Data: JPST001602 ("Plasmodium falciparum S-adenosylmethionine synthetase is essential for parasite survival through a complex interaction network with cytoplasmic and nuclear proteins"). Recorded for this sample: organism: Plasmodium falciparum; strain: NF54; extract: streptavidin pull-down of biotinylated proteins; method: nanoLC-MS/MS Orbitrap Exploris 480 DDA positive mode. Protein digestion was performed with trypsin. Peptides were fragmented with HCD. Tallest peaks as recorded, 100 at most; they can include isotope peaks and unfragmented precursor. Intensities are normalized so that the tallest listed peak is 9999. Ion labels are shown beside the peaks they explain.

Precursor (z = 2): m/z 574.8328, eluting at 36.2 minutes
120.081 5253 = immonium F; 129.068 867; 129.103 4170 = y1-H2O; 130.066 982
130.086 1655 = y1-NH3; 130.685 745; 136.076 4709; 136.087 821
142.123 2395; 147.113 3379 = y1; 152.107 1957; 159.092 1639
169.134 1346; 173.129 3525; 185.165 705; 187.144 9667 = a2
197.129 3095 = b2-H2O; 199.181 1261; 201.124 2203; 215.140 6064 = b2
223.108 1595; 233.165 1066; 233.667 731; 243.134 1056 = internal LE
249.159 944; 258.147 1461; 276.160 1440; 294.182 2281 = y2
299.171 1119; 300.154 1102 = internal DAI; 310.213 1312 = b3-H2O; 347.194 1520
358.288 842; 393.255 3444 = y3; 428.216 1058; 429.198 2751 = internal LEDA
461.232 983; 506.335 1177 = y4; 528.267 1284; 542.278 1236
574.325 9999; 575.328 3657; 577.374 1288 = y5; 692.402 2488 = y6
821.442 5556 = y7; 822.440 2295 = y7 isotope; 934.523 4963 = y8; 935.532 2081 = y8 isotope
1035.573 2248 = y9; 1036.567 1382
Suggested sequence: LTLEDAIVFK
Conf.: almost certain
Mods: none | Calculated mass: 1147.6489 Da | Precursor error: +1.9 ppm | Share of listed intensity explained: 56% | Backbone bonds with an ion: 9 of 9